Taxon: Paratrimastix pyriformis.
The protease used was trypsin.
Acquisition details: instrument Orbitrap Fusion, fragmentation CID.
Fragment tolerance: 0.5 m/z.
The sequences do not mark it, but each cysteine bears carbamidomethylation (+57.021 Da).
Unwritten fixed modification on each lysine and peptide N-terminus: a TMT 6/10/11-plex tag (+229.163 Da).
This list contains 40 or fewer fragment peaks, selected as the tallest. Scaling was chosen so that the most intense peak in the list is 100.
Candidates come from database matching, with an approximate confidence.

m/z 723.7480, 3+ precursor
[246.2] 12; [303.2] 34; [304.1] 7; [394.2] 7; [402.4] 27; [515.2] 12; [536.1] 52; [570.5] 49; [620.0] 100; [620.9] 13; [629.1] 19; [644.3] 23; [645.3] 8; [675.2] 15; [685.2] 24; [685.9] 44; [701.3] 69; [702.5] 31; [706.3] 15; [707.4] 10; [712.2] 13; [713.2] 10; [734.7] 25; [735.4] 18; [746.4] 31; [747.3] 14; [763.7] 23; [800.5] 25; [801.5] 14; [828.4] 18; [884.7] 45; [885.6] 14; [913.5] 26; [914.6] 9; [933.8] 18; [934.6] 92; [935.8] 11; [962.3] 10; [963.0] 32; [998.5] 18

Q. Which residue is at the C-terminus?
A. R (arginine).

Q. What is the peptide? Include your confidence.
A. M[Oxidation]QAVAPNLSVLVGELVGAR
Confidence: firm, 99%
Not ruled out: nothing close

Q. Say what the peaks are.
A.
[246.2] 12 [y2]; [303.2] 34 [y3]; [304.1] 7 [none]; [394.2] 7 [none]; [402.4] 27 [y4]; [515.2] 12 [y5]; [536.1] 52 [none]; [570.5] 49 [b9-H2O 2+]; [620.0] 100 [b10-H2O 2+]; [620.9] 13 [none]; [629.1] 19 [b10 2+]; [644.3] 23 [y6]; [645.3] 8 [y6 isotope]; [675.2] 15 [b4]; [685.2] 24 [none]; [685.9] 44 [none]; [701.3] 69 [y7]; [702.5] 31 [y7 isotope]; [706.3] 15 [none]; [707.4] 10 [none]; [712.2] 13 [y14 2+]; [713.2] 10 [none]; [734.7] 25 [none]; [735.4] 18 [b12 2+]; [746.4] 31 [b5]; [747.3] 14 [b5 isotope]; [763.7] 23 [b13 2+]; [800.5] 25 [y8]; [801.5] 14 [y8 isotope]; [828.4] 18 [b14 2+]; [884.7] 45 [b15 2+]; [885.6] 14 [none]; [913.5] 26 [y9]; [914.6] 9 [y9 isotope]; [933.8] 18 [none]; [934.6] 92 [none]; [935.8] 11 [none]; [962.3] 10 [none]; [963.0] 32 [b17 2+]; [998.5] 18 [b18 2+]